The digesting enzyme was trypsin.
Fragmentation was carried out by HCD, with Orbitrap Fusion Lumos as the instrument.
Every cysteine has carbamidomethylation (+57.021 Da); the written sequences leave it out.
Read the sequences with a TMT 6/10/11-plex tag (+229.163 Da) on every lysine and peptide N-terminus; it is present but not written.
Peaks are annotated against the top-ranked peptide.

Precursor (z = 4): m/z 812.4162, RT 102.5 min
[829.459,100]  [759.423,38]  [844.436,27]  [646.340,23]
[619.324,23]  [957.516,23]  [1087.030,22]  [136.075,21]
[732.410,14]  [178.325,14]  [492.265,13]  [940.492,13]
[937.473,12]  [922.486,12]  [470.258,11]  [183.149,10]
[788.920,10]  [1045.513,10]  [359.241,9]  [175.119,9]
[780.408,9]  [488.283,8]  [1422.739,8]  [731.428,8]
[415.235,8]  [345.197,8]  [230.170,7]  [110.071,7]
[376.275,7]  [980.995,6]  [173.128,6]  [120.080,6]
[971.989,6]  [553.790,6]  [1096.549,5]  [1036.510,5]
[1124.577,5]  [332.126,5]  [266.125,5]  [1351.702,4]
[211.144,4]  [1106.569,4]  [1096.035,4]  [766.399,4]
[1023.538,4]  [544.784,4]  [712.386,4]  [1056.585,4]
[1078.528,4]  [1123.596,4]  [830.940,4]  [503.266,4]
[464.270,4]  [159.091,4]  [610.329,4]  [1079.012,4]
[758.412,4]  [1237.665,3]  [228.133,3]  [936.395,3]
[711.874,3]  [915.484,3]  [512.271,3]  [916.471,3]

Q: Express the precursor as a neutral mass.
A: That works out to 3245.636 Da: (m/z − 1.00728) × 4.

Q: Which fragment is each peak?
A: 175.12 [y1 +R], 359.24 [y3 +AL], 488.28 [y4 +E], 619.32 [y5 +M], 732.41 [y6 +I], 829.46 [y7 +P], 415.24 [y7++], 957.52 [y8 +Q], 1056.59 [y9 +V], 345.20 [b1 +D], 492.27 [b2 +F], 646.34 [b4 +PG], 759.42 [b5 +I], 922.49 [b6 +Y], 1023.54 [b7 +T], 1124.58 [b8 +T], 1237.67 [b9 +I], 1351.70 [b10 +N], 1422.74 [b11 +A], 780.41 [b12++ +H], 844.44 [b13++ +Q], 937.47 [b14++ +W], 981.00 [b15++ +S], 1045.51 [b16++ +E], 1096.04 [b17++ +T], 940.49 [y8-NH3], 470.26 [y8-H2O++], 1106.57 [b8-H2O], 971.99 [b15-H2O++], 1036.51 [b16-H2O++], 1087.03 [b17-H2O++], 464.27 [a2], 731.43 [a5], 183.15 [internal-PI-CO], 211.14 [internal-PI], 228.13 [internal-IN], 266.13 [internal-HQ], 332.13 [internal-MEA], 110.07 [Imm-H], 120.08 [Imm-F], 136.08 [Imm-Y], 159.09 [Imm-W], 230.17 [whole tag]

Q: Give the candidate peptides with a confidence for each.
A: DFPGIYTTINAHQWSETVQPIMEALR
Reliability: very high, 99%

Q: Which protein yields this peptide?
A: COP9 signalosome complex subunit 8 (COPS8, Q99627), residues 85 to 110.

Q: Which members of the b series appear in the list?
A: b1, b2, b4, b5, b6, b7, b8, b9, b10, b11, b12, b13, b14, b15, b16 and b17.

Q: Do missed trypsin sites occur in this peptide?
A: Count: 0.